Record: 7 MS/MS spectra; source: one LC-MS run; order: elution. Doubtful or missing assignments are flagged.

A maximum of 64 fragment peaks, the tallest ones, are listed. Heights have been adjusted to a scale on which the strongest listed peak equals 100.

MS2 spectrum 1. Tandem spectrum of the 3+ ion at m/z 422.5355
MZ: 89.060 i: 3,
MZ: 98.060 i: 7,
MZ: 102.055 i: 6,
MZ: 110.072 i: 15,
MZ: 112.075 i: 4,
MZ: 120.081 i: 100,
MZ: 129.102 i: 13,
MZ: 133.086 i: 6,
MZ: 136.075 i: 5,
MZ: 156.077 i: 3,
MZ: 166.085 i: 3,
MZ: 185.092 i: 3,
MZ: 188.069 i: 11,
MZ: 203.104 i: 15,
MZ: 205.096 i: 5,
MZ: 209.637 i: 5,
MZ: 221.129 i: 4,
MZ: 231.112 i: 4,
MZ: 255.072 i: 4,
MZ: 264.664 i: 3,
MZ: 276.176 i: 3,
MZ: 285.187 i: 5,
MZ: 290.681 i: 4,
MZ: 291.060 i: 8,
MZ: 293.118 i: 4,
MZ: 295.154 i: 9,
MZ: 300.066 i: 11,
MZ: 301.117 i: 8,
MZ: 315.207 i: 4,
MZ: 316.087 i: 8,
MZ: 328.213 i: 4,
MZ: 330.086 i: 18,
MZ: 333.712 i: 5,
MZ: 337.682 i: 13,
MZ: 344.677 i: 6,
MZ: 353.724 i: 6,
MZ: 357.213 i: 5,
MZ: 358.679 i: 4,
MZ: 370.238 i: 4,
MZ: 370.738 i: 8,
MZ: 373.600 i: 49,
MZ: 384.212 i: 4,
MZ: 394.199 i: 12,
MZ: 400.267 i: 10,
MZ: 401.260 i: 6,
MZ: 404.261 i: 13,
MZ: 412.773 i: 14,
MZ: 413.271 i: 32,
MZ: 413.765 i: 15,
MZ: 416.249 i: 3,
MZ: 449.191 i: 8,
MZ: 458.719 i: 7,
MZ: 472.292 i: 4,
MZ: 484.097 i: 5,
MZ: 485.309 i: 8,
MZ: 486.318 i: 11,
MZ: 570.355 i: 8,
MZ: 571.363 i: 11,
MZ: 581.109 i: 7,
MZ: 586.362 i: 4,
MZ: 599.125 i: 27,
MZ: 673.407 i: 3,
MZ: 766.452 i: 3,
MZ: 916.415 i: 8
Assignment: SSHHPGIAEFPS [fairly confident, 90%]
Annotated peaks: 203.10 = y2, 449.19 = b4, 358.68 = b7(2+), 394.20 = b8(2+), 458.72 = b9(2+), 185.09 = y2-H2O, 102.06 = imm(E), 110.07 = imm(H), 120.08 = imm(F)

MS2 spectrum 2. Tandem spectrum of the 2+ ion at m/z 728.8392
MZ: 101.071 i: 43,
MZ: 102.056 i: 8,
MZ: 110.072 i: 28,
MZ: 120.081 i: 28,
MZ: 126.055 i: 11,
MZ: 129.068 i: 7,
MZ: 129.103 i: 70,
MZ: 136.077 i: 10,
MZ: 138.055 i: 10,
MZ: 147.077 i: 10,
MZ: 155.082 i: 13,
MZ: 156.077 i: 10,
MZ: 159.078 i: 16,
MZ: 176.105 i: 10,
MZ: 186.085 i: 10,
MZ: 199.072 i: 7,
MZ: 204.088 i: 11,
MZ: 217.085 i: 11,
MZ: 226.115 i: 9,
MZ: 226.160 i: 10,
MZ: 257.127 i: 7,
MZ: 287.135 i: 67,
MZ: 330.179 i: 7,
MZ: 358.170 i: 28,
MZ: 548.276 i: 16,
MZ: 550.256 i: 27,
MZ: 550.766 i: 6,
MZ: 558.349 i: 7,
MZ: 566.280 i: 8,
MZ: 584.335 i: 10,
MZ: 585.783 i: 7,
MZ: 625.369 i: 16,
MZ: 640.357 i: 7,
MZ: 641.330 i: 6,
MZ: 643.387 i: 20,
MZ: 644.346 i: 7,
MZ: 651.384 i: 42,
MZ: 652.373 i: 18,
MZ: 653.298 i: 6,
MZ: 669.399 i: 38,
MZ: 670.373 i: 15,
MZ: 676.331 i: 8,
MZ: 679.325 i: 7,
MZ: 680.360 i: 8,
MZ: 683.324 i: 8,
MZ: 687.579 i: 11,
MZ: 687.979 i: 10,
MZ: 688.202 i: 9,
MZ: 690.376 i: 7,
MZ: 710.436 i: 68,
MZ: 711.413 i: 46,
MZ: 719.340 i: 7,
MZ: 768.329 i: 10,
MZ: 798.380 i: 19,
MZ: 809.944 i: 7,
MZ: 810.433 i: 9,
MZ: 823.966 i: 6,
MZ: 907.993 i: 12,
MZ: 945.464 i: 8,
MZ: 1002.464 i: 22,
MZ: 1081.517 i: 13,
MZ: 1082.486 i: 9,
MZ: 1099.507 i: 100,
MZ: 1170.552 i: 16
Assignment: TGQAPGFSYTDANK [confident, 98%]
Annotated peaks: 548.28 = y5, 798.38 = y7, 945.46 = y8, 1002.46 = y9, 1099.51 = y10, 550.26 = y10(2+), 1170.55 = y11, 585.78 = y11(2+), 159.08 = b2, 287.14 = b3, 358.17 = b4, 129.10 = y1-H2O, 1081.52 = y10-H2O, 1082.49 = y10-NH3, 641.33 = b7-H2O, 330.18 = a4, 257.13 = internal GQA, 653.30 = internal PGFSYT, 101.07 = imm(Q), 120.08 = imm(F), 136.08 = imm(Y), 550.77 = y10(2+) M+1

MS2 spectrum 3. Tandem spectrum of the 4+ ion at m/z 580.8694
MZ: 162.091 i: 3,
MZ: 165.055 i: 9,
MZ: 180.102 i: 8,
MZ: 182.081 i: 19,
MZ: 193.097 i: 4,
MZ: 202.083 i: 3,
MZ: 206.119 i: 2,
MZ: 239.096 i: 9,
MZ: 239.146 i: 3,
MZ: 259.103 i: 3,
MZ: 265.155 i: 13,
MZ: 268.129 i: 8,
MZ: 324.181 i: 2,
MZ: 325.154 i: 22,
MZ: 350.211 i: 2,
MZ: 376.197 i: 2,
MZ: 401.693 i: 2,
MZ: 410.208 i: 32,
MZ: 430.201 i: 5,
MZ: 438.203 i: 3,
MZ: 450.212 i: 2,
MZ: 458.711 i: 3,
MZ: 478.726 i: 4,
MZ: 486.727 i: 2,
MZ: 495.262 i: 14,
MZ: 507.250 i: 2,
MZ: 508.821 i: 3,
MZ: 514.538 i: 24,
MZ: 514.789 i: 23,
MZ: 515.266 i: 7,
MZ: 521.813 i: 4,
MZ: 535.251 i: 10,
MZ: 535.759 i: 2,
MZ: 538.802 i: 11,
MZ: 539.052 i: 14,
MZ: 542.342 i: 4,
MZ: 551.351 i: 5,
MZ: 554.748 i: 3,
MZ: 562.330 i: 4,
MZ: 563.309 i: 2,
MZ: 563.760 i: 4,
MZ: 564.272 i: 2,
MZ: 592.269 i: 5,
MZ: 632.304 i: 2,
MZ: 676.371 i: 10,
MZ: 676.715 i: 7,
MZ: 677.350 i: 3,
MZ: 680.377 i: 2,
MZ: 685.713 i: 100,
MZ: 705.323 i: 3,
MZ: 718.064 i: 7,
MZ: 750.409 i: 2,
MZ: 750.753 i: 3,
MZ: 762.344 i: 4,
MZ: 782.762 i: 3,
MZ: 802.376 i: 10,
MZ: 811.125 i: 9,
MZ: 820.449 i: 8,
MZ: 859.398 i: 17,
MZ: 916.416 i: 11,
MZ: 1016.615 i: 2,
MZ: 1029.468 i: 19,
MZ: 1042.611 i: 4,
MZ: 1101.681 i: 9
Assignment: RPGKSNLKLPKGILKKKVSASA [doubtful, 35%]
Annotated peaks: 562.33 = y6, 1101.68 = y11, 551.35 = y11(2+), 542.34 = y11-H2O(2+)

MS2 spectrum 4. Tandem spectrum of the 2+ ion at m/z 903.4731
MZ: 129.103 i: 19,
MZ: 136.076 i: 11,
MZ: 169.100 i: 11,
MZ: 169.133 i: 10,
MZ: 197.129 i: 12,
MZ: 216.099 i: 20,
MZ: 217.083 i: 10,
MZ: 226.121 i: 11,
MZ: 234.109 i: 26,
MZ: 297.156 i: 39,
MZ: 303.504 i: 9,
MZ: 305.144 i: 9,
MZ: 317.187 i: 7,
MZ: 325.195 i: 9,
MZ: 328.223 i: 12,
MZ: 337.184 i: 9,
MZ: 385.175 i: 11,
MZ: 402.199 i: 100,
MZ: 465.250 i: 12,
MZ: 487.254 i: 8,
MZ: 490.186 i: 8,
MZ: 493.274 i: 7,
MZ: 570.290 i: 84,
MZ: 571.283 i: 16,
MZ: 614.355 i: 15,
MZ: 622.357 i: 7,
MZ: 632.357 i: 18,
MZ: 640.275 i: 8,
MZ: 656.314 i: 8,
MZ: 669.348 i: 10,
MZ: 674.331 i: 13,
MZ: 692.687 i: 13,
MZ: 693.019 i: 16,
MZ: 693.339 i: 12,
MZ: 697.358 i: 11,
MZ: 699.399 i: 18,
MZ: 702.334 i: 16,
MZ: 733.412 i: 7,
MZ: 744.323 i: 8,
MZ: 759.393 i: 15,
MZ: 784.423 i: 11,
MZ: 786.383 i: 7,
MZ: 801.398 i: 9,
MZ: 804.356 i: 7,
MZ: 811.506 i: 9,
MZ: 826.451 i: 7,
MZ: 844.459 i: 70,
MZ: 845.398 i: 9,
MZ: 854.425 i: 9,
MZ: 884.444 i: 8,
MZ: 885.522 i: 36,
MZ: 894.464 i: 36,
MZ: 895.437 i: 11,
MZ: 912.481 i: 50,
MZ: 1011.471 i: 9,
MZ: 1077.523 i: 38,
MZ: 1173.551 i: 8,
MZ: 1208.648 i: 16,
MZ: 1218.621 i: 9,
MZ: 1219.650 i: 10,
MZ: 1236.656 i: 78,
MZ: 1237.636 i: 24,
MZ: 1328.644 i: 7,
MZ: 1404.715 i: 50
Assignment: KSPSSSQPLPQVPAPAQS [fairly confident, 90%]
Annotated peaks: 234.11 = y2, 305.14 = y3, 402.20 = y4, 570.29 = y6, 669.35 = y7, 894.46 = y9, 487.25 = b5, 702.33 = b7, 912.48 = b9, 1236.66 = b12, 1404.72 = b14, 216.10 = y2-H2O, 217.08 = y2-NH3, 385.18 = y4-NH3, 895.44 = b9-NH3, 1218.62 = b12-H2O, 1219.65 = b12-NH3, 1208.65 = a12, 169.10 = internal PA, 169.13 = internal VP-CO, 197.13 = internal VP, 226.12 = internal QP, 297.16 = internal PAQ, 337.18 = internal PAPA, 465.25 = internal PAPAQ, 493.27 = internal PQVPA, 571.28 = y6 M+1

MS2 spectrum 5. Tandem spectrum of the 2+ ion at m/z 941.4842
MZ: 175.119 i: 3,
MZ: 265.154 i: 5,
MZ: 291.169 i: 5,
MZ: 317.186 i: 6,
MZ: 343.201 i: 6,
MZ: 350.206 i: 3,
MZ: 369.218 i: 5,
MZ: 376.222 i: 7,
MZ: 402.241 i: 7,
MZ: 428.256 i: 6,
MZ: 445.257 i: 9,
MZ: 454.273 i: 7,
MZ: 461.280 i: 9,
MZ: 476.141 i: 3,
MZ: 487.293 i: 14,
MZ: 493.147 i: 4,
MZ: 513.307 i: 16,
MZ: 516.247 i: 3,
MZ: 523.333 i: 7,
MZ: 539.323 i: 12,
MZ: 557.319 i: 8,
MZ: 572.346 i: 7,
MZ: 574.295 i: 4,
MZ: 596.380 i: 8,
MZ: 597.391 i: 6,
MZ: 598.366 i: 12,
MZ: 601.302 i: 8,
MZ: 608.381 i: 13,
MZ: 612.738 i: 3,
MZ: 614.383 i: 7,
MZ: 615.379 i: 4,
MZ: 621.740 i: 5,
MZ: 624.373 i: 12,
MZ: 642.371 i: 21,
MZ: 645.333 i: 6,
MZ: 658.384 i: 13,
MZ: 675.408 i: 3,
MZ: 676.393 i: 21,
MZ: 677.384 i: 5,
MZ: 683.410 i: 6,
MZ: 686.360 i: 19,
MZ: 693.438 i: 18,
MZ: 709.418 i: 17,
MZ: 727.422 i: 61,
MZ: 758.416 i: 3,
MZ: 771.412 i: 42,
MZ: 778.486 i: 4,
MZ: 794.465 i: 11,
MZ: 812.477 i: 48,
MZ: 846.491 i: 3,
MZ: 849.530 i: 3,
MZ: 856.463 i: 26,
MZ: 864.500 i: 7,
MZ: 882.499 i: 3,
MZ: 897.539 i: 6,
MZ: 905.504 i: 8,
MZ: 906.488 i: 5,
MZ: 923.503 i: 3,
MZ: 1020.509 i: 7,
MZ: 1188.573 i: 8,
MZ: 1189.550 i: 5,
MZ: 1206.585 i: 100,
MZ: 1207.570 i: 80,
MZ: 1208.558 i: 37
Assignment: unknown

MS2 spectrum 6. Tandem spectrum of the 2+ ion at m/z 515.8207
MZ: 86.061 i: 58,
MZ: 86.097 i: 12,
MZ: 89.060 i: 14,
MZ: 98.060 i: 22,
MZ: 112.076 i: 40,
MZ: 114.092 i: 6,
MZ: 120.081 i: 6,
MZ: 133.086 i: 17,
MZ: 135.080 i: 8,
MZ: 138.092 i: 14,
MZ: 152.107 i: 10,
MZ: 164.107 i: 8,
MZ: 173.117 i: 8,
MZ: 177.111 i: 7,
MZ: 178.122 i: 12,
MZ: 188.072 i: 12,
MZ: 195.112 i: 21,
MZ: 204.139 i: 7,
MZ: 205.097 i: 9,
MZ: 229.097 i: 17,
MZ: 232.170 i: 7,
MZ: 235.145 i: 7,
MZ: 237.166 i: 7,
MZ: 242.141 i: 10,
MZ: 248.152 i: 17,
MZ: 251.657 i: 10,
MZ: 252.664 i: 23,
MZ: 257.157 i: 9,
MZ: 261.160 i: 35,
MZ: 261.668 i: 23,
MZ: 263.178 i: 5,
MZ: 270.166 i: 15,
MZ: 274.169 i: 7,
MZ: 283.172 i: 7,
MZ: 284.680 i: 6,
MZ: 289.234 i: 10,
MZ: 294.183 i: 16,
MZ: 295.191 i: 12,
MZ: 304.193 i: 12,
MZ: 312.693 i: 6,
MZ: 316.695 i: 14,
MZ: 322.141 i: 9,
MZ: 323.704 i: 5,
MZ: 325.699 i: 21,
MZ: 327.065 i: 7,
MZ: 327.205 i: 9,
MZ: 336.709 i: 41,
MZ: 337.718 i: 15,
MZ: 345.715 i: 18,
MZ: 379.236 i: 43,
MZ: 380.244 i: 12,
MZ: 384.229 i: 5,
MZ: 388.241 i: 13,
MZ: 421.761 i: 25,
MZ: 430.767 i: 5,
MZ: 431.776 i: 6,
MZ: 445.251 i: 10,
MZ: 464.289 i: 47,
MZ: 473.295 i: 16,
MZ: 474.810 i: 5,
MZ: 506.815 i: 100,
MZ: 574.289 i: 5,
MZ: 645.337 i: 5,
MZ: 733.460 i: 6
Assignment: unknown

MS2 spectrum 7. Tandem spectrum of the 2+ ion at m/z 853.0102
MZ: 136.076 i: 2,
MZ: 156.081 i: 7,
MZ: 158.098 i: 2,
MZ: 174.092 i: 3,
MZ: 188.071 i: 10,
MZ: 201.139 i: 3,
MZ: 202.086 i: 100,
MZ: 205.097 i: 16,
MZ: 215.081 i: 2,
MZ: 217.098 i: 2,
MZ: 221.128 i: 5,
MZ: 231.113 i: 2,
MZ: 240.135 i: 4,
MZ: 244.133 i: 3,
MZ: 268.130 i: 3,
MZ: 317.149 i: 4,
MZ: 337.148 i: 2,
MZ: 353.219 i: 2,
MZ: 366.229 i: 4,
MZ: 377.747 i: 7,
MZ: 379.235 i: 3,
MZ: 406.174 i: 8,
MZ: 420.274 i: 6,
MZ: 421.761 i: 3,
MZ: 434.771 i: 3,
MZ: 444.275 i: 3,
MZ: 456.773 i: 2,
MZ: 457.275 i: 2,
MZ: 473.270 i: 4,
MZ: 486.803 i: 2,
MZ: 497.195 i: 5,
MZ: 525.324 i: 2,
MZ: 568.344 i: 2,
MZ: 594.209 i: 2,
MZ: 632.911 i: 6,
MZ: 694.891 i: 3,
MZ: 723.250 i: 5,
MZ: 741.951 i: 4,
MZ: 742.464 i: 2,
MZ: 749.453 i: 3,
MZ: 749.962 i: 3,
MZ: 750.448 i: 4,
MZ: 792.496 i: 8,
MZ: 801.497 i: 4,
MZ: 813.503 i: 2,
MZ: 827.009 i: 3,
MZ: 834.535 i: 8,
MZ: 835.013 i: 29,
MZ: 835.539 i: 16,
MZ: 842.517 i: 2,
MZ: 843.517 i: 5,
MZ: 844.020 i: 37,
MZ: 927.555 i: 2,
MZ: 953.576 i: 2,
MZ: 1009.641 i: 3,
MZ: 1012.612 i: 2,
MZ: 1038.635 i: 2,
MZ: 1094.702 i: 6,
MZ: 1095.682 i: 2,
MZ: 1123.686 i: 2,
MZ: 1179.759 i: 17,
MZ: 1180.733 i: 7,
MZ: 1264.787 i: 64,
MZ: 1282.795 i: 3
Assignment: unassigned

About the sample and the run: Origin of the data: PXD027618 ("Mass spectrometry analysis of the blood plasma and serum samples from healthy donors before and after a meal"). Derived from Homo sapiens. Conditions of this sample: material: blood serum; clinical group: healthy; extract: endogenous peptides (below 10 kDa ultrafiltrate, C18 desalted). Data were acquired on peptides that had not been treated with a protease. Acquisition instrument: Q Exactive HF.